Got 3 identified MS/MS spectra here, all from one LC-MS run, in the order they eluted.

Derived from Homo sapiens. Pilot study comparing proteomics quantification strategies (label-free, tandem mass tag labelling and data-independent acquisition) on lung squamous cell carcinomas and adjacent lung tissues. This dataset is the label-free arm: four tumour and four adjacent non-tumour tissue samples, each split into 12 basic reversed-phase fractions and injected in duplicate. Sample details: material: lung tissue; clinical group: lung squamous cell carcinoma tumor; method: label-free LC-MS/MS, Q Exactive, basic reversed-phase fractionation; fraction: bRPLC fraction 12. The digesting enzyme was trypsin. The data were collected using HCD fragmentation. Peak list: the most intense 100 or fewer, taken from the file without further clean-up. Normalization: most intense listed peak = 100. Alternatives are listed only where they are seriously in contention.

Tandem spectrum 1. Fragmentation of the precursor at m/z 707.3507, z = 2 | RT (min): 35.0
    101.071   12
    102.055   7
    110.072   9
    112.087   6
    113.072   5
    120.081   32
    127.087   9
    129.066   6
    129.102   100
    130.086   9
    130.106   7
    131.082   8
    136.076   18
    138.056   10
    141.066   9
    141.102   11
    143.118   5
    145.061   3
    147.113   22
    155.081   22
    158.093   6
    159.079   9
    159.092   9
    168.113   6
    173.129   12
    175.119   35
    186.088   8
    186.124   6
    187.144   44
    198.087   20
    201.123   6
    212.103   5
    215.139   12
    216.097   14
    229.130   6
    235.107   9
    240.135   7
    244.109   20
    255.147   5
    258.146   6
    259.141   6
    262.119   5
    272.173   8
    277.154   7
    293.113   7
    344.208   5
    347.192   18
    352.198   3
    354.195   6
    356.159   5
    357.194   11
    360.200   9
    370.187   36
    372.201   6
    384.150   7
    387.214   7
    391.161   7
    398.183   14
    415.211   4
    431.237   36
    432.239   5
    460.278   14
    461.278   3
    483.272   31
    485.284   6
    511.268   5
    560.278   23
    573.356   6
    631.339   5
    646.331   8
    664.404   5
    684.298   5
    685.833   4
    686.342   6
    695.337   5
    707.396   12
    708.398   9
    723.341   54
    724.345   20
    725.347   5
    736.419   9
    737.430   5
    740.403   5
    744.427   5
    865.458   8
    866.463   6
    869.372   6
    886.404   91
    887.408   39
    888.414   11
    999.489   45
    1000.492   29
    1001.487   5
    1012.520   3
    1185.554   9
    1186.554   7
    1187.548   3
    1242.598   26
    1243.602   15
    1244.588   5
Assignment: (+43.01)-KGWLYYEAGQR 0.99
Molecular formula: C65H92N18O18
Peaks accounted for: y7 886.404, y6 723.341, y8 999.489, y7 iso1 887.408, y4 431.237, y1 175.119, y8 iso1 1000.492, y10 1242.598, y5 560.278, y6 iso1 724.345, imm. Y 136.076, y10 iso1 1243.602, b3-NH3 398.183, imm. Q 101.071, int GWL 357.194, y7 iso2 888.414, y3 360.200, imm. W 159.092, imm. E 102.055, a3 387.214, b2 229.130, y7-NH3 869.372, y1-NH3 158.093, imm. R-NH3 112.087, b4-NH3 511.268, y4 iso1 432.239, y8 iso2 1001.487, y6 iso2 725.347, b2-NH3 212.103, b3 415.211

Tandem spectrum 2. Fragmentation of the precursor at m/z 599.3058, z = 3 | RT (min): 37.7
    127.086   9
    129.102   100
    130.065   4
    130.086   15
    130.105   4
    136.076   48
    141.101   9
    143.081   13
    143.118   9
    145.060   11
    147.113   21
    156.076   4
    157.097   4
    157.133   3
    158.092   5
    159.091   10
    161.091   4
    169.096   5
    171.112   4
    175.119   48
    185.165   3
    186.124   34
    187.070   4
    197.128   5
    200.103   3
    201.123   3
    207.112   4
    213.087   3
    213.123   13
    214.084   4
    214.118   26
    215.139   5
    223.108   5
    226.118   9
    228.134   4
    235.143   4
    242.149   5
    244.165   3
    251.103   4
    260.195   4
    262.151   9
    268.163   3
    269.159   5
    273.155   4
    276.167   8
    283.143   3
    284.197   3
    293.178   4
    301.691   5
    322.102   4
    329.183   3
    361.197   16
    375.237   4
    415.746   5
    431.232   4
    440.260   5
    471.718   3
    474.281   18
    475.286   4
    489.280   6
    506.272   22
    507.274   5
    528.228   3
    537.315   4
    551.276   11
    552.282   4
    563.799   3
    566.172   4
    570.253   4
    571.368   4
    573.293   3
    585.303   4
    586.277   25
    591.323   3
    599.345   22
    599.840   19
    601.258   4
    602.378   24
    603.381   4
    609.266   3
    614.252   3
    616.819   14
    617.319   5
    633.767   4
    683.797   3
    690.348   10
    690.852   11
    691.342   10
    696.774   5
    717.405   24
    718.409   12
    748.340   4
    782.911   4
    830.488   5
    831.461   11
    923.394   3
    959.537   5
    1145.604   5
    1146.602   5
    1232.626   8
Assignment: (+43.01)-TSGKFSGEELDKLWR 0.99
Molecular formula: C79H122N22O26
Peaks accounted for: y1 175.119, y5 717.405, y4 602.378, y3 474.281, y2 361.197, y10++ 616.819, y5 iso1 718.409, y11++ iso1 690.852, b1 145.060, y11++ 690.348, imm. W 159.091, y10 1232.626, y6 830.488, y9 iso1 1146.602, y7 959.537, y1-NH3 158.092, y10++ iso1 617.319, y6++ 415.746, y9 1145.604, y4++ 301.691, y4 iso1 603.381, y13++ 782.911, b2-H2O 214.084, y4-NH3++ 293.178, y3 iso1 475.286, int SGK 273.155, y9++ 573.293, b4-H2O++ 200.103

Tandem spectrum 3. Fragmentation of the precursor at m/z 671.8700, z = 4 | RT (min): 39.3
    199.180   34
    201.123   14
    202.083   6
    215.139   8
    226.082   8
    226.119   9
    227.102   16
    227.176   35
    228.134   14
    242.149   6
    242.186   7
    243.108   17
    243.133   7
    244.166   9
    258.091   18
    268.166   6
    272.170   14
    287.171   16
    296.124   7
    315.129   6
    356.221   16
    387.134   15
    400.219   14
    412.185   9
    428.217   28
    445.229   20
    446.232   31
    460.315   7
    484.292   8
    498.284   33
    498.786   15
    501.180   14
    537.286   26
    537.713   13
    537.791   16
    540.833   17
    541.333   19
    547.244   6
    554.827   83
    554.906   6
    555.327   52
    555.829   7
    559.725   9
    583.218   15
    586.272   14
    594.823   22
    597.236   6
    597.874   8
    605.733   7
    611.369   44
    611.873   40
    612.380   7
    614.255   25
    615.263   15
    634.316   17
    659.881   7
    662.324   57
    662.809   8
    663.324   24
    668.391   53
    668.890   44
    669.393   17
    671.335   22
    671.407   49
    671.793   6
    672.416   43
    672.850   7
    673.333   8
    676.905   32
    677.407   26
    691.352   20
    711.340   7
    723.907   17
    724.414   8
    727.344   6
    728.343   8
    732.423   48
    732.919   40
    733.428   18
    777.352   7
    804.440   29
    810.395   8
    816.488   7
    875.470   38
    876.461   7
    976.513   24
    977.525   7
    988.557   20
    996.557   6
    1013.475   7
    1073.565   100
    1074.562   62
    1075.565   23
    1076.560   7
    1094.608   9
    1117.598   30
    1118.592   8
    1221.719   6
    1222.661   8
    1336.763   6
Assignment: KLSQERPGVLLNQFPC(+57.02)ENLLTVK picked at isotope +1 0.90
Molecular formula: C119H199N33O35S
Peaks accounted for: y9 1073.565, b10++ 554.827, y9 iso1 1074.562, b12++ 668.391, b10++ iso1 555.327, b13++ 732.423, b11++ 611.369, b12++ iso1 668.890, b11++ iso1 611.873, b13++ iso1 732.919, b9++ 498.284, y9++ 537.286, y8 976.513, y9 iso2 1075.565, b13++ iso2 733.428, b12++ iso2 669.393, b13-NH3++ 723.907, y9++ iso1 537.791, int PC(+57.02)E 387.134, b9++ iso1 498.786, int PC(+57.02)ENLL iso1 728.343, b13-NH3++ iso1 724.414, b10++ iso2 555.829, y7 816.488, y4 460.315, b11++ iso2 612.380, b12-NH3++ 659.881, b2 242.186, y9 iso3 1076.560, int PC(+57.02)ENLL 727.344, b11 1221.719